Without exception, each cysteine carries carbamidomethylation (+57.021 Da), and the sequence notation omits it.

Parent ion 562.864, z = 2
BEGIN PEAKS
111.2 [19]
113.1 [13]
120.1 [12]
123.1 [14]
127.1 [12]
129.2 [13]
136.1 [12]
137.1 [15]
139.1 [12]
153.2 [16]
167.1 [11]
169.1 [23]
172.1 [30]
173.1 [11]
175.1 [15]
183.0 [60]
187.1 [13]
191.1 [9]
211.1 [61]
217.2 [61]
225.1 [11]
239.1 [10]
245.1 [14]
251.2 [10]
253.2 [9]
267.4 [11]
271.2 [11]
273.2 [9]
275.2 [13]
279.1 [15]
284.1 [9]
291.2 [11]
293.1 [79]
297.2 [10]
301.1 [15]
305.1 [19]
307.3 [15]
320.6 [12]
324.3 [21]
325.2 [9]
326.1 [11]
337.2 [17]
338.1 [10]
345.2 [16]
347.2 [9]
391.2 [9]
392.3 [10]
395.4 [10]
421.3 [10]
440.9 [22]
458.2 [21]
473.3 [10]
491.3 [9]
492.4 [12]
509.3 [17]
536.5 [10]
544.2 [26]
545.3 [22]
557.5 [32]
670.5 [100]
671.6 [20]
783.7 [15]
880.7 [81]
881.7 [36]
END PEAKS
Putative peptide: MIPIIVLIGR
Certainty: possible, 50%
Competing matches: MLPIIVLIGR (possible, 50%)
Observed mass: 1123.713 Da
Annotated peaks (top candidate):
BEGIN PEAKS
111.2 [19] "?"
113.1 [13] "?"
120.1 [12] "?"
123.1 [14] "?"
127.1 [12] "?"
129.2 [13] "?"
136.1 [12] "?"
137.1 [15] "?"
139.1 [12] "?"
153.2 [16] "?"
167.1 [11] "?"
169.1 [23] "?"
172.1 [30] "?"
173.1 [11] "?"
175.1 [15] "y1"
183.0 [60] "?"
187.1 [13] "?"
191.1 [9] "?"
211.1 [61] "?"
217.2 [61] "a2"
225.1 [11] "?"
239.1 [10] "?"
245.1 [14] "b2"
251.2 [10] "?"
253.2 [9] "?"
267.4 [11] "?"
271.2 [11] "?"
273.2 [9] "?"
275.2 [13] "?"
279.1 [15] "?"
284.1 [9] "?"
291.2 [11] "?"
293.1 [79] "?"
297.2 [10] "?"
301.1 [15] "?"
305.1 [19] "?"
307.3 [15] "?"
320.6 [12] "?"
324.3 [21] "b3-H2O"
325.2 [9] "?"
326.1 [11] "?"
337.2 [17] "?"
338.1 [10] "?"
345.2 [16] "y3"
347.2 [9] "?"
391.2 [9] "?"
392.3 [10] "y7++"
395.4 [10] "?"
421.3 [10] "?"
440.9 [22] "y8++"
458.2 [21] "y4"
473.3 [10] "?"
491.3 [9] "?"
492.4 [12] "?"
509.3 [17] "?"
536.5 [10] "?"
544.2 [26] "?"
545.3 [22] "?"
557.5 [32] "y5"
670.5 [100] "y6"
671.6 [20] "y6 13C"
783.7 [15] "y7"
880.7 [81] "y8"
881.7 [36] "y8 13C"
END PEAKS

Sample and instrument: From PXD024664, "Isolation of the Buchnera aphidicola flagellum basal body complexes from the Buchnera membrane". Biological source: Buchnera aphidicola str. APS (Acyrthosiphon pisum). Tests a procedure to isolate flagellum basal body complexes from the membrane of the aphid endosymbiont Buchnera aphidicola. Samples were taken at five successive purification steps (lysate, pH 10, first spin, third spin, final pellet) and analysed by proteomics to follow the enrichment of flagellum-related proteins. Sample details: strain: APS (symbiont of Acyrthosiphon pisum); material: Buchnera cells isolated from pea aphids; host: Acyrthosiphon pisum line LSR1, 4th instar. The peptides result from digestion with trypsin. Recorded on Orbitrap Fusion. The fragment scans are low resolution (about ±0.5 m/z).